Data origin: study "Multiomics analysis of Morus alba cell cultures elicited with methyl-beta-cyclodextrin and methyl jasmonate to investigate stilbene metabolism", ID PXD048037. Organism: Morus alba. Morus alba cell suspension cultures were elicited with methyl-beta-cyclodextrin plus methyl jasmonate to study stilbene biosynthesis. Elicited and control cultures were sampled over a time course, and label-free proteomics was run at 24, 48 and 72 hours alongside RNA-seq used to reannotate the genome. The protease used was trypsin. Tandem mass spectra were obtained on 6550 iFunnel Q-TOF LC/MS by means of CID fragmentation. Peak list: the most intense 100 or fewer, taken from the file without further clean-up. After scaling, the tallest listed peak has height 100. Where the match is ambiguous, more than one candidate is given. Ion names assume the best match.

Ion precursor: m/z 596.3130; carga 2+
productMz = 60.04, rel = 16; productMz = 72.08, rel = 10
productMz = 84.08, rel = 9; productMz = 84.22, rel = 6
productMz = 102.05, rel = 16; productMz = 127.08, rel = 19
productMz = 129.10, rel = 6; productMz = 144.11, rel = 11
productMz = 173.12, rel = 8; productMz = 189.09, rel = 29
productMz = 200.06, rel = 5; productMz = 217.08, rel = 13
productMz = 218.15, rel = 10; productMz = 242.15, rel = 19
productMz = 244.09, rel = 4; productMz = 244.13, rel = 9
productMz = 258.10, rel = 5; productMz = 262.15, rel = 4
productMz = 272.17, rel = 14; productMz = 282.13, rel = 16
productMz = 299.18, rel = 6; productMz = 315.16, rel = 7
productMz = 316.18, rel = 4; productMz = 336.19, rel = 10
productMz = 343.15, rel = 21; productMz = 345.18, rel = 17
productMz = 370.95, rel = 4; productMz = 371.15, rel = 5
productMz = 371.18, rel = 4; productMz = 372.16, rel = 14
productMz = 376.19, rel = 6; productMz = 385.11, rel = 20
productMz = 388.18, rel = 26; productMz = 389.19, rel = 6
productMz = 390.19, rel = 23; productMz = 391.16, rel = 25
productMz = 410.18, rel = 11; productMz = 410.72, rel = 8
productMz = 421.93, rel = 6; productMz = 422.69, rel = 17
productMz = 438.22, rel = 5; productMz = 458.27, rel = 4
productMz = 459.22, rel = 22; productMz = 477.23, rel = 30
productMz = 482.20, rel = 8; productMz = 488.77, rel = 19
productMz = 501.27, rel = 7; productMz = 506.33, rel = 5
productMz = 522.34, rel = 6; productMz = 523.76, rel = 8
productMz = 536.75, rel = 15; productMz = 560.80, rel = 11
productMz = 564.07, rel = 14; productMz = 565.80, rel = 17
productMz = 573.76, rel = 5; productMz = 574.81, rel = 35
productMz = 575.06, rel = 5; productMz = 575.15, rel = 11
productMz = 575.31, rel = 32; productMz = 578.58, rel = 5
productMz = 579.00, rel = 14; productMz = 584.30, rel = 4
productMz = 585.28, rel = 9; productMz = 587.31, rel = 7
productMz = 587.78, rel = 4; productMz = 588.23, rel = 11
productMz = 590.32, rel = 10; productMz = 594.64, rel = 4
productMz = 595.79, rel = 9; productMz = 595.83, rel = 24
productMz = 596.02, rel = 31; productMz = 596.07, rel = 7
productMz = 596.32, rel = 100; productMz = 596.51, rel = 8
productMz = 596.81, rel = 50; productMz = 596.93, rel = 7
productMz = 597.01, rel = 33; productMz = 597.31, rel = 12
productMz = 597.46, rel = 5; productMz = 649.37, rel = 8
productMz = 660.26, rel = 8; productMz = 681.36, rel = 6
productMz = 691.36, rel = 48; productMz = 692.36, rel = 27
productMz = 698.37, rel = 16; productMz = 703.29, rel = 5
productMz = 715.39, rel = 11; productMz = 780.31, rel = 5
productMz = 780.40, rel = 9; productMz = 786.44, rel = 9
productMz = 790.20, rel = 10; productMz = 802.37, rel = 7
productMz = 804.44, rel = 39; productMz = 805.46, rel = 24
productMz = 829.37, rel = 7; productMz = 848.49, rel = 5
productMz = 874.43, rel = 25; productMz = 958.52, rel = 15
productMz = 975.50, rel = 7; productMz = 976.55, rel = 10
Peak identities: 376.19 y3 +NDK | 477.23 y4 +T | 590.32 y5 +I | 691.36 y6 +T | 804.44 y7 +I | 217.08 b2 +SE | 388.18 b3 +K(carb) | 501.27 b4 +I | 715.39 b6 +TI | 129.10 y1-H2O | 244.13 y2-H2O | 459.22 y4-H2O | 786.44 y7-H2O | 958.52 y8-NH3 | 584.30 b5-H2O | 585.28 b5-NH3 | 698.37 b6-NH3 | 189.09 a2 | 587.31 precursor-H2O²⁺ | 389.19 b3 isotope | 692.36 y6 isotope
Peptide call: SEK(carb)ITITNDK, probability 90%
Monoisotopic mass: 1190.6143 Da
Error: -2.4 ppm
Matched intensity: 25%
Bonds covered: 6 of 9
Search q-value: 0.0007
Precursor neutral mass: 1190.611 Da
Order not shown by the fragments: S1-E2, N8-K10